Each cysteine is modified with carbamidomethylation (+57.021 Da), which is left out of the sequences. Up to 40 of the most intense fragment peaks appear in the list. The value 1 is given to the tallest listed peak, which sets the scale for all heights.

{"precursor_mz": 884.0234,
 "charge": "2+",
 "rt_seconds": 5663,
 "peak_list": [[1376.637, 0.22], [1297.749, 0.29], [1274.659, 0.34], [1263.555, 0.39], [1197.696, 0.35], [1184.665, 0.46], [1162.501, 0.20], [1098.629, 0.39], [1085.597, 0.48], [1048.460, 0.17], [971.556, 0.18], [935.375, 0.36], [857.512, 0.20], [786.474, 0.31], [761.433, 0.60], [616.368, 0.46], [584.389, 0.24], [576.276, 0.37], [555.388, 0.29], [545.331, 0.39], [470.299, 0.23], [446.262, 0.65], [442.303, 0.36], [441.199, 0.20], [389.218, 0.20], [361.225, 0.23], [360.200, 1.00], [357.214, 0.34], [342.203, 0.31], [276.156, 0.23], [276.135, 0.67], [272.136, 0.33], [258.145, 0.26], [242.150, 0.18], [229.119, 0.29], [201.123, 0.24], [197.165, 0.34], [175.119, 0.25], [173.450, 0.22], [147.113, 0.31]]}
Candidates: {"KIDILVNNAGLAVGLEK": 0.99}
Modifications: none
Elemental formula: C79H139N21O24
Source protein: Oxidoreductase, short chain dehydrogenase/reductase family protein (sdh2, D5RB91)
Protein positions: 86-102
Taxon: Fusobacterium nucleatum
Residues the ladder does not order: K1-D3, G10-L11, G14-L15
Peak assignments: 147.113: y1, 242.150: int(AGL), 258.145: y2-18, 276.156: y2, 342.203: int(IDI), 357.214: b3, 442.303: a4, 446.262: y4, 470.299: b4, 545.331: y5, 616.368: y6, 786.474: y8, 857.512: y9, 971.556: y10, 1085.597: y11, 1184.665: y12, 1297.749: y13

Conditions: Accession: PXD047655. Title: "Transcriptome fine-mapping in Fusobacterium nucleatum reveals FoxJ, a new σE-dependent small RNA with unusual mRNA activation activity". The biological material was derived from Fusobacterium nucleatum subsp. nucleatum ATCC 23726. Recorded for this sample: strain: ATCC 23726; material: cells; genome: NZ_CP028109.1. Protein digestion was performed with trypsin. Instrument: Orbitrap Fusion, HCD.